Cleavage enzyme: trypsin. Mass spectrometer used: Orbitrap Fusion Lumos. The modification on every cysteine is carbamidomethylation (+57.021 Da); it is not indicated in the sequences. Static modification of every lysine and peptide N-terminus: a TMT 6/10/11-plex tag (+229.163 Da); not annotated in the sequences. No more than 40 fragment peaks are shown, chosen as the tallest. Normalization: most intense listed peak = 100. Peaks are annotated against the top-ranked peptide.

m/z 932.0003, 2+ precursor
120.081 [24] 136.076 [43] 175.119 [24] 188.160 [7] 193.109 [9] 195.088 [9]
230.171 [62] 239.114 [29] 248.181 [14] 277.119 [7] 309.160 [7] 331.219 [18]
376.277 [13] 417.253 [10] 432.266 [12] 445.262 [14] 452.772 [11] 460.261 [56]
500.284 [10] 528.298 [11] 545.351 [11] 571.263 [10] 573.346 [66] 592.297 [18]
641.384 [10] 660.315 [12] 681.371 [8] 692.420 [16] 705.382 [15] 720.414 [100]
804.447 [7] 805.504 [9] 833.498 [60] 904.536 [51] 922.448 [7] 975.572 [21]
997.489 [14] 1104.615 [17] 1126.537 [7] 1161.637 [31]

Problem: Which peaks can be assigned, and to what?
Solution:
331.219 b1
460.261 b2
573.346 b3
720.414 b4
833.498 b5
904.536 b6
975.572 b7
1104.615 b8
1161.637 b9
277.119 y2-NH3
571.263 y5-H2O
432.266 a2
545.351 a3
692.420 a4
805.504 a5
239.114 internal-HT
120.081 imm F
230.171 cleaved tag

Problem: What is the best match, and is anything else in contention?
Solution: TELFIAAEGIHTGQF - near certain

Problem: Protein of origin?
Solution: Large ribosomal subunit protein uL2 (Rpl8, P62918), residues 73 to 87; number of other genes with the same peptide: 1.

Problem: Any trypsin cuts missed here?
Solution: No, none.